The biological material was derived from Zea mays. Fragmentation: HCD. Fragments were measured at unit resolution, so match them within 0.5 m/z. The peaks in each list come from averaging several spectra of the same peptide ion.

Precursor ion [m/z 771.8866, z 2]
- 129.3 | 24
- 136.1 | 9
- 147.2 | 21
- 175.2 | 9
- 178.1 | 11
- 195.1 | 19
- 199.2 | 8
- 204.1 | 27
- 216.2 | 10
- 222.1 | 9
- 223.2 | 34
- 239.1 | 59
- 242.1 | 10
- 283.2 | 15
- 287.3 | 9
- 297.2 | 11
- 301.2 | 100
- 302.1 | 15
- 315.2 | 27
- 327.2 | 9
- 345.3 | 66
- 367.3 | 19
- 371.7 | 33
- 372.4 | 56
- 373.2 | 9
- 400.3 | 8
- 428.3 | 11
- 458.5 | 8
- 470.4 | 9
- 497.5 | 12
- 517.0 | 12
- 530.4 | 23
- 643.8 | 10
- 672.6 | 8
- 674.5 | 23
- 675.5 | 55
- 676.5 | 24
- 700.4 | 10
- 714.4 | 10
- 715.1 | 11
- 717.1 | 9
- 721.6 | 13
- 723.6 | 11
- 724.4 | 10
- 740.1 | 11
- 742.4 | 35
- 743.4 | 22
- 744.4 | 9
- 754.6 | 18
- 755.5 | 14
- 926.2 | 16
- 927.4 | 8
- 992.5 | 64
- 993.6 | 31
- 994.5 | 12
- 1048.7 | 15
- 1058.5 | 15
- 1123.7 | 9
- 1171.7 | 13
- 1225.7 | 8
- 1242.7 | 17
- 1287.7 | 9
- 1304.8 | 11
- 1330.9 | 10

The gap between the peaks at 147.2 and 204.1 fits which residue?
Difference 56.9, in line with glycine (G) (residue mass 57.0).

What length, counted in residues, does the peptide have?
Residue count: 15.

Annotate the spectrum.
147.2 [y1], 204.1 [y2], 301.2 [y3], 372.4 [y4], 700.4 [y7], 1048.7 [y11], 1304.8 [y13], 721.6 [y14²⁺], 239.1 [b2], 367.3 [b3], 1058.5 [b10], 1171.7 [b11], 1242.7 [b12], 129.3 [y1-H2O], 283.2 [y3-H2O], 1287.7 [y13-NH3], 1225.7 [b12-NH3], 754.6 [y8-NH3 or b7-H2O], 136.1 [imm Y], 373.2 [y4+i]

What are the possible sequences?
THQQGGYATNLAPGK
Probability correct: 0.99

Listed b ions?
b2, b3, b10, b11 and b12.

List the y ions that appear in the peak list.
y1, y2, y3, y4, y7, y11, y13 and y14.